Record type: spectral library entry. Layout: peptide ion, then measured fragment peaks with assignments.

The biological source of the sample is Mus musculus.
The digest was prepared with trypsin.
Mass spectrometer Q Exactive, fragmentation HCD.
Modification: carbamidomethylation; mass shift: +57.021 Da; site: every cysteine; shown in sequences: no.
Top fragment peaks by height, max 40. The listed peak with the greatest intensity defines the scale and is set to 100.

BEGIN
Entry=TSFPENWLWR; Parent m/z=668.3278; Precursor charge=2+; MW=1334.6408
111.169 Th / 3
116.071 Th / 2
120.081 Th / 100 <Imm-F>
129.102 Th / 2
143.082 Th / 3
159.092 Th / 2 <Imm-W>
161.092 Th / 9 <a_2>
167.055 Th / 4
171.076 Th / 6 <b_2-18>
175.119 Th / 8 <y_1>
189.087 Th / 13 <b_2>
199.108 Th / 6 <int(PE-28)>
207.113 Th / 3
217.134 Th / 3 <int(FP-28)>
225.042 Th / 3
227.103 Th / 9 <int(PE)>
239.095 Th / 4
245.128 Th / 3 <int(FP)>
285.011 Th / 2
299.062 Th / 2
318.145 Th / 14 <b_3-18>
341.146 Th / 5 <int(PEN)>
355.069 Th / 7
359.028 Th / 21
361.026 Th / 4
361.198 Th / 8 <y_2>
429.088 Th / 3
430.089 Th / 5
474.282 Th / 5 <y_3>
491.749 Th / 2 <y_7-18^2+>
492.240 Th / 3 <y_7-17^2+>
500.754 Th / 42 <y_7^2+>
527.227 Th / 2 <int(PENW)>
574.288 Th / 14 <y_8^2+>
660.364 Th / 5 <y_4>
774.404 Th / 14 <y_5>
903.446 Th / 12 <y_6>
983.478 Th / 2 <y_7-17>
1000.500 Th / 68 <y_7>
1147.567 Th / 7 <y_8>
END
Match confidence: 0.99

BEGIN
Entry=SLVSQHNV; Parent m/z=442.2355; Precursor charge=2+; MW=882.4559
110.072 Th / 9 <Imm-H>
128.107 Th / 1
129.102 Th / 1
173.128 Th / 100 <a_2>
185.165 Th / 3
201.123 Th / 40 <b_2>
232.129 Th / 1 <y_2>
249.099 Th / 1
252.108 Th / 4 <int(HN)>
253.091 Th / 1
300.191 Th / 2 <b_3>
335.146 Th / 3 <int(SQH-18)>
342.176 Th / 1 <y_6^2+>
353.156 Th / 6 <int(SQH)>
369.188 Th / 18 <y_3>
424.231 Th / 3
452.225 Th / 5 <int(VSQH)>
467.199 Th / 5 <int(SQHN)>
468.187 Th / 1
480.219 Th / 3 <y_4-17>
497.244 Th / 1 <y_4>
566.266 Th / 7 <y_5-18>
567.255 Th / 7 <y_5-17>
584.279 Th / 18 <y_5>
665.337 Th / 3 <y_6-18>
666.323 Th / 4 <y_6-17>
683.347 Th / 18 <y_6>
END
Match confidence: 0.99

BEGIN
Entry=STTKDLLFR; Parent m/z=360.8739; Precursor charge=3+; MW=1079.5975
116.071 Th / 54
120.081 Th / 15 <Imm-F>
129.102 Th / 92
130.086 Th / 8
136.076 Th / 5
143.082 Th / 31
145.097 Th / 3
158.092 Th / 7 <y_1-17>
161.092 Th / 30 <a_2>
175.107 Th / 4 <int(TT-28)>
175.120 Th / 30 <y_1>
189.087 Th / 22 <b_2>
190.097 Th / 6
201.124 Th / 5 <int(DL-28)>
203.102 Th / 3 <int(TT)>
212.139 Th / 6 <int(TK-18)>
213.123 Th / 3
229.118 Th / 4 <int(DL)>
230.150 Th / 15 <int(TK)>
273.146 Th / 3
291.667 Th / 6
300.671 Th / 5
305.160 Th / 17 <y_2-17>
322.187 Th / 100 <y_2>
327.166 Th / 5 <int(TKD-18)>
345.176 Th / 9 <int(TKD)>
357.213 Th / 3 <int(KDL)>
388.230 Th / 3
396.244 Th / 10 <y_6^2+>
418.242 Th / 3 <y_3-17>
430.265 Th / 5
435.272 Th / 37 <y_3>
446.765 Th / 13 <y_7^2+>
497.792 Th / 3
515.246 Th / 5 <b_5-18>
533.256 Th / 14 <b_5>
548.354 Th / 25 <y_4>
646.341 Th / 12 <b_6>
663.382 Th / 62 <y_5>
791.477 Th / 9 <y_6>
END
Match confidence: 0.99

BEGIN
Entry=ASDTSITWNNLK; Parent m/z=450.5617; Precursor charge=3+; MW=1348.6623
101.071 Th / 17
110.072 Th / 69
117.102 Th / 18
120.081 Th / 100
129.066 Th / 19
129.102 Th / 90 <y_1-18>
130.087 Th / 40 <y_1-17>
131.081 Th / 29 <a_2>
147.113 Th / 44 <y_1>
159.076 Th / 27 <b_2>
159.092 Th / 53 <Imm-W>
171.076 Th / 19
171.149 Th / 78
173.129 Th / 22
186.124 Th / 24
194.115 Th / 19
199.144 Th / 23
204.134 Th / 38
217.081 Th / 22
229.093 Th / 22
261.156 Th / 63
286.103 Th / 24
288.135 Th / 17
363.024 Th / 17
364.023 Th / 19
374.240 Th / 18 <y_3>
408.226 Th / 47
414.867 Th / 18
426.161 Th / 22
432.880 Th / 24
444.169 Th / 35 <b_5-18>
471.254 Th / 20 <y_4-17>
488.284 Th / 67 <y_4>
495.265 Th / 17
528.274 Th / 40
608.340 Th / 22
674.362 Th / 85 <y_5>
739.385 Th / 29
775.409 Th / 63 <y_6>
852.459 Th / 22
END
Match confidence: 0.99

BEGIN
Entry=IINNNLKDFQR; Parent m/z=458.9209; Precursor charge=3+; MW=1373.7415
110.072 Th / 45
119.082 Th / 14
120.081 Th / 17 <Imm-F>
129.102 Th / 51
130.086 Th / 25
147.113 Th / 35
167.056 Th / 13
169.134 Th / 28
175.119 Th / 27 <y_1>
187.143 Th / 13
199.180 Th / 75 <a_2>
212.067 Th / 11
225.043 Th / 12
227.176 Th / 14 <b_2>
229.093 Th / 26 <int(NN)>
239.094 Th / 19
248.161 Th / 16
267.108 Th / 13
299.060 Th / 20
299.500 Th / 13
316.170 Th / 15
343.134 Th / 13 <int(NNN)>
401.214 Th / 13
448.743 Th / 22
450.244 Th / 34 <y_3>
453.210 Th / 13
509.261 Th / 12 <y_8-17^2+>
517.772 Th / 16 <y_8^2+>
565.273 Th / 39 <y_4>
566.281 Th / 40 <y_9-17^2+>
574.794 Th / 100 <y_9^2+>
579.301 Th / 15
623.322 Th / 13
631.335 Th / 57 <y_10^2+>
693.366 Th / 28 <y_5>
700.362 Th / 38
738.357 Th / 13
806.453 Th / 14 <y_6>
896.478 Th / 12
920.492 Th / 12 <y_7>
END
Match confidence: 0.99